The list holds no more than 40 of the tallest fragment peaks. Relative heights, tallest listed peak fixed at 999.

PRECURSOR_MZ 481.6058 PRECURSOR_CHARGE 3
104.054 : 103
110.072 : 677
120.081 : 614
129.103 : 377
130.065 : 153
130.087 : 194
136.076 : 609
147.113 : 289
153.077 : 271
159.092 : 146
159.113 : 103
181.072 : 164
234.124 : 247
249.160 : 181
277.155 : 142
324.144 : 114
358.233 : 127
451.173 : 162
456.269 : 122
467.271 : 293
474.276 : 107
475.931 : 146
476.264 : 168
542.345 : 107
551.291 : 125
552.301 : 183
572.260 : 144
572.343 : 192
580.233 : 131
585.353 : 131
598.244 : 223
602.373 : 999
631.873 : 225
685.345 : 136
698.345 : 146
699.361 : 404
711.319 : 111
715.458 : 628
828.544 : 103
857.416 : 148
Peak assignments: {"147.113": "y(1)", "602.373": "y(5)", "715.458": "y(6)", "358.233": "y(6)^2", "828.544": "y(7)", "631.873": "y(10)^2", "181.072": "b(1)", "129.103": "y(1)-H2O", "130.087": "y(1)-NH3", "585.353": "y(5)-NH3", "153.077": "a(1)", "475.931": "precursor-NH3^3", "456.269": "int(GNRK)", "110.072": "immonium H", "120.081": "immonium F", "159.092": "immonium W", "476.264": "precursor-NH3^3+i"}
Peptide call: [Carbamyl]-HWTFLLGNRKK
Probability: 0.99
Modified residues: carbamylation on the N-terminus
Formula: C67H103N21O15
Theoretical neutral mass: 1441.7943 Da
Error: +0.9 ppm
Intensity explained: 56%
Backbone bonds with an ion: 5 of 10
Species: Homo sapiens
Stretches of unproven order: W2-F4, G7-K10

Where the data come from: This sample is of Homo sapiens origin. Cleaved with trypsin. Frag. method: HCD.